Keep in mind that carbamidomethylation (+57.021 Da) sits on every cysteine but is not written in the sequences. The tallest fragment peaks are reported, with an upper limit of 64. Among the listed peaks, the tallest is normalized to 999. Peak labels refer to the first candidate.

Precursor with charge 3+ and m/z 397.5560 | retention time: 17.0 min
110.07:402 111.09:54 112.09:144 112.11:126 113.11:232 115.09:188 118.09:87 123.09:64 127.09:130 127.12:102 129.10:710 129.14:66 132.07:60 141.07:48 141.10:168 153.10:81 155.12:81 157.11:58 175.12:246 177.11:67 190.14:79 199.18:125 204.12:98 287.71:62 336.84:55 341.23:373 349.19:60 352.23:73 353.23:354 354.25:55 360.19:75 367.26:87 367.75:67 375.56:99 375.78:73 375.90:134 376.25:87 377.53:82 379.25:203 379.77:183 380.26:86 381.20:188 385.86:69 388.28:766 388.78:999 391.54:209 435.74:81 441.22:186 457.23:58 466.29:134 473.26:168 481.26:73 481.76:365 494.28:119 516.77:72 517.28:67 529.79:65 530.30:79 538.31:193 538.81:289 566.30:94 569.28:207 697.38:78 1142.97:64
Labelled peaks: 110.07 is imm(H), 112.09 is imm(R-NH3), 157.11 is y1-H2O, 175.12 is y1, 349.19 is y5^2+, 381.20 is b3, 435.74 is b7-NH3^2+, 441.22 is y3, 466.29 is a4, 494.28 is b4, 569.28 is y4, 697.38 is y5
Best candidate: RSHLKQHER
Conf.: near certain, 99%
Modified residues: none
Chemical formula: C49H83N21O14
Calculated monoisotopic mass: 1189.6428 Da
Matched intensity: 19%
Bonds covered: 5 of 8
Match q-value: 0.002
Residues whose order the peaks leave open: R1-H3, H7-E8

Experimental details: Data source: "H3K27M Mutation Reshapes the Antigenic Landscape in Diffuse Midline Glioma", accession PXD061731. Material from Homo sapiens was analysed. Conditions of this sample: strain: BT245; material: cells; genotype: H3K27M mutant (parental); health: diffuse midline glioma, H3K27-altered; treatment: untreated; medium: tumour stem medium; extract: HLA class I immunoprecipitation (W6/32). Was there a digestion step? No, the peptides were measured without protease treatment. Instrument used: Orbitrap Exploris 480. Fragmentation used: HCD.